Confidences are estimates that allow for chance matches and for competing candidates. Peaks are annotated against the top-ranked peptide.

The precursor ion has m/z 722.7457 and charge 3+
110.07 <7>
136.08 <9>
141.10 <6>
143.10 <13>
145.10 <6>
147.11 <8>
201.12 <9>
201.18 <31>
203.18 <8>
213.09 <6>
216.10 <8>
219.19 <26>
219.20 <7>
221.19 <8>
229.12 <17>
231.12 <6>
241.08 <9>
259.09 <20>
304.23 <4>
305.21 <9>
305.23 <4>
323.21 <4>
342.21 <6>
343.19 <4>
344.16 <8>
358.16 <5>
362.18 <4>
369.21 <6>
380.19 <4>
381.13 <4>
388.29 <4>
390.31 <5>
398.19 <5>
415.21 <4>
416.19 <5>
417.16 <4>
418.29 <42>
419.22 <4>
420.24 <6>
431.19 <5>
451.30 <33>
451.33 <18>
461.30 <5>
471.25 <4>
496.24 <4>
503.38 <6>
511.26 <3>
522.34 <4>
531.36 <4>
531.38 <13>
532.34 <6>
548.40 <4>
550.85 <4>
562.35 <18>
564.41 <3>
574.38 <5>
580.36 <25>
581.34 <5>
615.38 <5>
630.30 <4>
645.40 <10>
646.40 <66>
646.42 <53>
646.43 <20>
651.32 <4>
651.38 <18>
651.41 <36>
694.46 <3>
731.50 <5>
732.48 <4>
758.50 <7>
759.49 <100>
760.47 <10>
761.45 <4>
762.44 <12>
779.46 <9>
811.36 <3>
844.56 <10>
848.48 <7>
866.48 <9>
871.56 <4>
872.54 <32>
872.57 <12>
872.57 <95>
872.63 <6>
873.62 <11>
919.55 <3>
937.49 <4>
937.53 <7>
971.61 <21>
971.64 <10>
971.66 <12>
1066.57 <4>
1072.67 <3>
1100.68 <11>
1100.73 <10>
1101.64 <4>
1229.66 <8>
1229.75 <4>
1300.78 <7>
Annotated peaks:
internal LD-CO: 201.12
internal SQ: 216.10
internal LD: 229.12
internal EE-H2O: 241.08
internal EE: 259.09
cleaved tag: 305.21
internal VEE: 358.16
a1: 390.31
b1: 418.29
a2: 503.38
b2: 531.38
y2-H2O: 562.35
y2: 580.36
b3: 646.42
y3: 651.41
b4: 759.49
y4-H2O: 761.45
y4-NH3: 762.44
y4: 779.46
y5-H2O: 848.48
y5: 866.48
b5: 872.57
y6: 937.53
b6: 971.64
y7: 1066.57
b7: 1100.68
b8: 1229.75
b9: 1300.78
First choice: [+304.2054]-LLDLLVEEASQAEK[+304.2054]
Match confidence: 0.99
Molecular formula: C82[13C]14H164N22[15N]2O31
Mass error: -11.6 ppm
Backbone bonds with an ion: 12 of 13
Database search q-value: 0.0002
Observed mass: 2165.215 Da

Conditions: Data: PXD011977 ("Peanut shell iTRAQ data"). The sample derives from Arachis hypogaea. Sample details: run type: fraction series; material: shell; extract: high-pH reversed-phase peptide fraction; itraq channels: mixed treatment conditions. Digestion protease: trypsin. Which instrument? TripleTOF 5600.